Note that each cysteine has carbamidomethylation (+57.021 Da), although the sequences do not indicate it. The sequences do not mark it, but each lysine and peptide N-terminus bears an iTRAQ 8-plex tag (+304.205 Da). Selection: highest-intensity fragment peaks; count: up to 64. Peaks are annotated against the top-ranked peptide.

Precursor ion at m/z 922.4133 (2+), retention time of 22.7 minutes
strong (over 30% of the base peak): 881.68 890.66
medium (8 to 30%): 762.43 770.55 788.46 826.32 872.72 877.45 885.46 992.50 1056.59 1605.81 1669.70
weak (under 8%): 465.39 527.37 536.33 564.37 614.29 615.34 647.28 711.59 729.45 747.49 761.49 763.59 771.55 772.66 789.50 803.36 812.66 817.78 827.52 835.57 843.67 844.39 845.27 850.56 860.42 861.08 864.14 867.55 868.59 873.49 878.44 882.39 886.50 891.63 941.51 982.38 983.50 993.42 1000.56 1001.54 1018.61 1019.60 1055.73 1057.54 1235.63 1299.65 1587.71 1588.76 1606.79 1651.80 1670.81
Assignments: [(465.39, "b1"), (527.37, "y4-H2O"), (564.37, "b2"), (711.59, "b3"), (770.55, "y6-H2O"), (788.46, "y6"), (789.50, "y6 13C"), (826.32, "b4"), (885.46, "y7-H2O"), (941.51, "b5"), (1000.56, "y8-H2O"), (1018.61, "y8"), (1019.60, "y8 13C"), (1056.59, "b6"), (1057.54, "b6 13C"), (1299.65, "b8"), (1651.80, "b11-H2O"), (1669.70, "b11"), (1670.81, "b11 13C")]
ID: CVM(+15.99)DDDNEVRDR
Certainty: 99%
Not ruled out: none
Modifications: oxidation on M3 | Error: -1.2 ppm | Matched intensity: 27% | Backbone bonds with an ion: 8 of 11 | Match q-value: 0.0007 | Source protein: Coatomer subunit gamma-1 (Copg1, Q4AEF8) | Residues: 516-527 | Observed mass: 1842.812 Da

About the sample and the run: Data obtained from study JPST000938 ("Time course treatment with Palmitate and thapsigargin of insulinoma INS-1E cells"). The origin of the sample is Rattus rattus. Recorded for this sample: material: INS-1E insulinoma cells; strain: INS-1E. Proteins were cut into peptides with trypsin. Acquisition: CID on LTQ Orbitrap Velos. Fragments were measured at unit resolution, so match them within 0.5 m/z.